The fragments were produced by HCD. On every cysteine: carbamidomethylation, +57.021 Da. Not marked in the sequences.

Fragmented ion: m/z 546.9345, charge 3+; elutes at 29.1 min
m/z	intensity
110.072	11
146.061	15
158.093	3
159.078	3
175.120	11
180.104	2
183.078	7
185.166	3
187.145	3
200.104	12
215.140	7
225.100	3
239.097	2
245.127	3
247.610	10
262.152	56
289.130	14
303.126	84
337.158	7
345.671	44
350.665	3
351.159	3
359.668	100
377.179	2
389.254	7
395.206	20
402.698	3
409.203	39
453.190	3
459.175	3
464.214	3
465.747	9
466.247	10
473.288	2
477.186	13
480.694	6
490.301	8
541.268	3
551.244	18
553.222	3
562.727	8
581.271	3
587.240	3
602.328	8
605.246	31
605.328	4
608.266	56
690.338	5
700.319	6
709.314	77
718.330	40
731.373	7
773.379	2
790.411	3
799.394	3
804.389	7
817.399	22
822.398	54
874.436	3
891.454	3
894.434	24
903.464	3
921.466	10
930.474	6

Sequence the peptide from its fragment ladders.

A precursor at m/z 546.9345 with charge 3+ means a neutral mass of 1637.782 Da.

y series, C-terminal end first, starting from the mass of water plus a proton (19.018):
y1 175.120: +156.102 = R
y2 262.152: +87.032 = S
y3 377.179: +115.027 = D
y4 464.214: +87.035 = S
y5 551.244: +87.030 = S
y6 608.266: +57.022 = G
y7 709.314: +101.048 = T
y8 822.398: +113.084 = L/I
y9 921.466: +99.068 = V
From the final y ion to the whole peptide (MH+): 717.32 = a stretch of undetermined residues

The b series is read from the N-terminus and starts from a proton (1.007):
b2 225.100: +224.093 = tentatively H + S, order unknown
b4 477.186: +252.086 = tentatively D + H, order unknown
b5 605.246: +128.060 = Q
b6 718.330: +113.084 = L/I
b7 817.399: +99.069 = V
b8 930.474: +113.075 = L/I

What the steps support is <gap 224.093><gap 252.086>QLVLTGSSDSR; they leave the rest open. L is written for L/I.

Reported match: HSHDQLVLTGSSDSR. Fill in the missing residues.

224.093 = HS (calculated 224.091)
252.086 = HD (calculated 252.086)
Total: 1637.776 Da calculated, 1637.782 Da from the precursor.

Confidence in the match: 0.99
Ion assignments: 110.072 Imm-H; 158.093 y1-NH3; 159.078 int. TG; 175.120 y1; 187.145 int. LT-CO; 215.140 int. LT; 225.100 b2; 239.097 b4++; 245.127 y2-NH3; 262.152 y2; 303.126 b5++; 350.665 b6-H2O++; 351.159 b6-NH3++; 359.668 b6++; 377.179 y3; 402.698 y8-H2O++; 409.203 b7++; 459.175 b4-H2O; 464.214 y4; 465.747 b8++; 466.247 b8++ M+1; 477.186 b4; 551.244 y5; 587.240 b5-H2O; 605.246 b5; 608.266 y6; 690.338 a6; 700.319 b6-H2O; 709.314 y7; 718.330 b6; 799.394 b7-H2O; 804.389 y8-H2O; 817.399 b7; 822.398 y8; 903.464 y9-H2O; 921.466 y9; 930.474 b8